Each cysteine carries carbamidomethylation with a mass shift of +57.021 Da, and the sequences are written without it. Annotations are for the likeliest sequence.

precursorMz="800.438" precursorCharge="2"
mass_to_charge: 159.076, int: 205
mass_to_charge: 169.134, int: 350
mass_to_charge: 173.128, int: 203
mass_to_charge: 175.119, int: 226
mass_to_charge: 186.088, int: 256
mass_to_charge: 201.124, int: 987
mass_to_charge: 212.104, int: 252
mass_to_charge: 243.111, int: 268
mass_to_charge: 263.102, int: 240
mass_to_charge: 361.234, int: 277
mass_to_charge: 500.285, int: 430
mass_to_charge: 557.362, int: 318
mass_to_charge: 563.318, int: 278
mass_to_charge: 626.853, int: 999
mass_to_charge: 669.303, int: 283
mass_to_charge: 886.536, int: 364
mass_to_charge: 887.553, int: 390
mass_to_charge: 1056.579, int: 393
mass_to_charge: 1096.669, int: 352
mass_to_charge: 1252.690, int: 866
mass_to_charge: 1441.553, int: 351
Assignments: 175.119 -> y1 +R | 500.285 -> y4 +PEV | 1056.579 -> y9 | 1252.690 -> y11 +PV | 626.853 -> y11++ | 201.124 -> b2 +SL | 173.128 -> a2
Assignment: SLFPVGELEKPEVR (probable, 90%)
Modifications: none
Molecular formula: C73H118N18O22
Theoretical neutral mass: 1598.8668 Da
Intensity explained: 50%
From protein: tRNA-specific 2-thiouridylase MnmA (mnmA, Q9I0L2)
Location: 170-183
Precursor neutral mass: 1598.861 Da
Residues the ladder does not order: S1-L2, P4-V5, G6-K10, P11-V13

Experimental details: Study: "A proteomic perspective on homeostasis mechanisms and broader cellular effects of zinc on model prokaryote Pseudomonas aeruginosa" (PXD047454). The sample derives from Pseudomonas aeruginosa PAO1. Experimental condition: material: cells; medium: M9 minimal medium; time: 16 h (mid-log phase). The peptides come from proteins digested with trypsin. Analysis was carried out on Q Exactive.